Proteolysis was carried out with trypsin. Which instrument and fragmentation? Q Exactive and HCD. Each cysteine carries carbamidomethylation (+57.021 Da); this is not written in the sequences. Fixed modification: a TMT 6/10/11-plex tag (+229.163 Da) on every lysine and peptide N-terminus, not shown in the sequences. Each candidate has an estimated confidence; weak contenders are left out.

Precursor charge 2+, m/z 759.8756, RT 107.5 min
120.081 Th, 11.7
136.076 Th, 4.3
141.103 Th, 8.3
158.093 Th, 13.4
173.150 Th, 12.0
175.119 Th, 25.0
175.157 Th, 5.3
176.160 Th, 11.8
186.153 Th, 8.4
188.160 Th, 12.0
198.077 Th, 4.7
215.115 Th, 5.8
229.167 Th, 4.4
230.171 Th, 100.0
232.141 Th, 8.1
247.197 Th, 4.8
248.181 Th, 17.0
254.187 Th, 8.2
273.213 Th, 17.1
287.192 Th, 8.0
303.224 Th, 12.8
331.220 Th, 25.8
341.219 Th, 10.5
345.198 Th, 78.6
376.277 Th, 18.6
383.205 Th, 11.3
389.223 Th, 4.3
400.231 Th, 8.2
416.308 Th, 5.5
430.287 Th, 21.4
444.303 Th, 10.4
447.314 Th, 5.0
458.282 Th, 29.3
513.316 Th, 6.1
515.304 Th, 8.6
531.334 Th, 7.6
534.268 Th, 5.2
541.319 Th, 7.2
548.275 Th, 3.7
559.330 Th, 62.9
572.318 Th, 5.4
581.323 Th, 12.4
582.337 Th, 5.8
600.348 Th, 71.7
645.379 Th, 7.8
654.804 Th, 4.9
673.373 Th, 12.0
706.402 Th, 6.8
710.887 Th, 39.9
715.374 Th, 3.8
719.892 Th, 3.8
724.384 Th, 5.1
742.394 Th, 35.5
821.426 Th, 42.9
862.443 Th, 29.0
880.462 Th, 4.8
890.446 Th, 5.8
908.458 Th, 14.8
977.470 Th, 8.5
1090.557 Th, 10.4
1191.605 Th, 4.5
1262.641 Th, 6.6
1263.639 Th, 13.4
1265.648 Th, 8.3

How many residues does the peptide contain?
11 residues.

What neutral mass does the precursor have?
Neutral mass: 1517.737 Da; formula: (m/z − 1.00728) × 2.

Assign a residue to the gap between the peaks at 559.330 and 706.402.
The difference is 147.072, which corresponds to phenylalanine (F), residue mass 147.068.

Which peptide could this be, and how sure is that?
TIDFDSLS[Phospho]VGR (prob. 99%)

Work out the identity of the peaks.
230.171 -> intact tag; 600.348 -> y6-98; 559.330 -> b3; 821.426 -> b5; 710.887 -> parent-98^2; 862.443 -> y8-98; 331.220 -> b1; 175.119 -> y1; 908.458 -> b6; 158.093 -> y1-17; 303.224 -> a1; 120.081 -> imm(F); 1090.557 -> b8-98; 444.303 -> b2; 977.470 -> y9-98; 400.231 -> y4-98; 232.141 -> y2; 531.334 -> a3; 541.319 -> b3-18; 706.402 -> b4; 513.316 -> y5-98; 890.446 -> b6-18; 215.115 -> y2-17; 416.308 -> a2; 880.462 -> a6; 715.374 -> y7-98

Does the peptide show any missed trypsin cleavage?
No missed cleavages.